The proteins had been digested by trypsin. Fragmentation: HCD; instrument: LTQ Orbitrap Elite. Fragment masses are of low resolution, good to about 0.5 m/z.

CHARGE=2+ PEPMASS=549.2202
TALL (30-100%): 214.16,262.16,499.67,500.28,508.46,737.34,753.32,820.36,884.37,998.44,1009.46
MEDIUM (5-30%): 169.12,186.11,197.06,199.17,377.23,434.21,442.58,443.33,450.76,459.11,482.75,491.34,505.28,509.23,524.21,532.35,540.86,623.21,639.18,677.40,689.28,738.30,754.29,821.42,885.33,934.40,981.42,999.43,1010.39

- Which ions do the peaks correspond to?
    262.16 y2
  377.23 y3
  524.21 y4
  639.18 y5
  753.32 y6
  884.37 y7
  998.44 y8
  499.67 y8++
  214.16 b2
  459.11 b4
  981.42 y8-NH3
  197.06 b2-NH3
  186.11 a2
  754.29 y6 isotope
  885.33 y7 isotope
  999.43 y8 isotope

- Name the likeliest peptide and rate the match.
  VNMNDM(ox)DSR 0.90; VNM(ox)NDMDSR 0.10
The peaks do not settle the modification site.

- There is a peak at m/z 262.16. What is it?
  The ion y2 gives the peak at m/z 262.16; it corresponds to the last 2 residues (SR), charge 1+.

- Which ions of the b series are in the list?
  b2 and b4.